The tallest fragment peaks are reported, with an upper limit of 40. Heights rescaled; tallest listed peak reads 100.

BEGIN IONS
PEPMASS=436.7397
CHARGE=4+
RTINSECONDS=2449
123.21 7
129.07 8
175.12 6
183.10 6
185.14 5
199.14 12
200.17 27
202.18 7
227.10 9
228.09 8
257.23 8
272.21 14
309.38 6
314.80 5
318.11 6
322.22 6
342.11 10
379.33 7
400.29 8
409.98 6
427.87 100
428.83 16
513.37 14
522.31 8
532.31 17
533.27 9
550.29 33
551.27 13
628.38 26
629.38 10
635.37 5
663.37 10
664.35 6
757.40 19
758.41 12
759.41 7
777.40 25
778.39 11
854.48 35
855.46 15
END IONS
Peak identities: {"y1": 175.12, "y4++": 257.23, "y2": 272.21, "y5++": 314.80, "y6++": 379.33, "y3": 400.29, "y7++": 427.87, "y4": 513.37, "a4": 522.31, "b4-H2O or y9-H2O++": 532.31, "b4": 550.29, "b4 isotope": 551.27, "y5": 628.38, "y5 isotope": 629.38, "a5": 635.37, "b5": 663.37, "y6": 757.40, "y6 isotope": 758.41, "b6": 777.40, "b6 isotope": 778.39, "y7": 854.48, "y7 isotope": 855.46}
Peptide candidates:
#1 ERYTINIPEDLKPR 0.99
Mods: none | Formula: C77H126N22O24 | Error: -1.1 ppm | Explained intensity: 71% | Cleavages seen: 10 of 13 | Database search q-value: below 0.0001 | From protein: Cytoplasmic aconitate hydratase (Aco1, P28271) | Residues: 833-846 | Residues the ladder does not order: E1-T4

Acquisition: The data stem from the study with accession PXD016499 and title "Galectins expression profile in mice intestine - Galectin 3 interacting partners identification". This sample is of Mus musculus origin. Conditions of this sample: strain: C57BL/6; material: jejunum enterocytes. Peptides were generated by digestion with trypsin. Peptides were fragmented with HCD. Fragments were measured at unit resolution, so match them within 0.5 m/z.